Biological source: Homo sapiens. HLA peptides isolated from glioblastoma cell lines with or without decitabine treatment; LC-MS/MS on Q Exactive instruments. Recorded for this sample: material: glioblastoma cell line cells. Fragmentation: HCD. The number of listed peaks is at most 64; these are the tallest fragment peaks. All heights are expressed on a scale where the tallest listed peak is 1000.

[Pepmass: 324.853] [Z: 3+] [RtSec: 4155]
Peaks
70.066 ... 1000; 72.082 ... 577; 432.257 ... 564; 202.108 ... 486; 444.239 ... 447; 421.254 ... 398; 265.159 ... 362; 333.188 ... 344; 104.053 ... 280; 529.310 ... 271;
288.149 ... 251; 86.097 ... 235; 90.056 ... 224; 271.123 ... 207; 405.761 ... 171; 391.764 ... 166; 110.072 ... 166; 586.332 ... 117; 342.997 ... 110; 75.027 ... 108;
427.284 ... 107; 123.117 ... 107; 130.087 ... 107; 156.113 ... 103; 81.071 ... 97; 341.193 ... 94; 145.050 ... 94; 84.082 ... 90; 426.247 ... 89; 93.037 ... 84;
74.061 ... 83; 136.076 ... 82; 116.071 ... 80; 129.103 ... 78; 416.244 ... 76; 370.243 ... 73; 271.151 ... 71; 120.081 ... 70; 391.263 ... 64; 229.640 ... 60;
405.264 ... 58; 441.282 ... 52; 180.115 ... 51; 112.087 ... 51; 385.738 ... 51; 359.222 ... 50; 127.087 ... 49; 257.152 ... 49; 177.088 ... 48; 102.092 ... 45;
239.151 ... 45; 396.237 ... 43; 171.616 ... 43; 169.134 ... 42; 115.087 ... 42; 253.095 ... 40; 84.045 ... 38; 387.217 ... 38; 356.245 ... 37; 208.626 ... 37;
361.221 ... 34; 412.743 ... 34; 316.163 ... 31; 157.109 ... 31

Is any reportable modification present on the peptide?
No reportable modification.

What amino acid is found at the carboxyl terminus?
Alanine, written A.

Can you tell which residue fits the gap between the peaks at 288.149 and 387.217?
That is a gap of 99.068, so it matches valine (V) (residue mass 99.068).

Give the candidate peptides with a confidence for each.
MRVGPVRSA
Match probability: 0.99

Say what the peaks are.
70.066 [imm(P)] | 72.082 [imm(V)] | 90.056 [y1] | 104.053 [imm(M)] | 112.087 [imm(R-NH3)] | 177.088 [y2] | 265.159 [y5^2] | 271.123 [b2-NH3] | 271.151 [b5^2] | 288.149 [b2] | 316.163 [y3-NH3] | 333.188 [y3] | 359.222 [a3] | 387.217 [b3] | 412.743 [y8-NH3^2] | 416.244 [a4] | 421.254 [y8^2] | 432.257 [y4] | 444.239 [b4] | 529.310 [y5] | 586.332 [y6]

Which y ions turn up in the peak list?
y1, y2, y3, y4, y5, y6 and y8.

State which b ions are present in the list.
b2, b3, b4 and b5.